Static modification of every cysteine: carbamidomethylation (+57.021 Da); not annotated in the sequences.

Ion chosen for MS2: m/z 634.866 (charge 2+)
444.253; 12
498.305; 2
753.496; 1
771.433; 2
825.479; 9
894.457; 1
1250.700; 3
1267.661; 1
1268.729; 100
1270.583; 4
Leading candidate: RLLDIVDPTAR
Probability correct: 0.60
Precursor neutral mass: 1267.717 Da
Peaks accounted for: 444.253 y4, 498.305 b4, 771.433 y7, 825.479 b7, 1268.729 precursor

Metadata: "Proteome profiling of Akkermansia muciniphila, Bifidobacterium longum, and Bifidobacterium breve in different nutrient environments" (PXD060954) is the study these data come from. Sample: Akkermansia muciniphila ATCC BAA-835. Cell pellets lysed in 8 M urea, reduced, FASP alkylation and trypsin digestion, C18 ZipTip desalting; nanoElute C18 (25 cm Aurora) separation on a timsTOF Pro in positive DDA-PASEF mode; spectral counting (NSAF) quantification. The enzyme used for digestion was trypsin. Analysis was carried out on timsTOF Pro.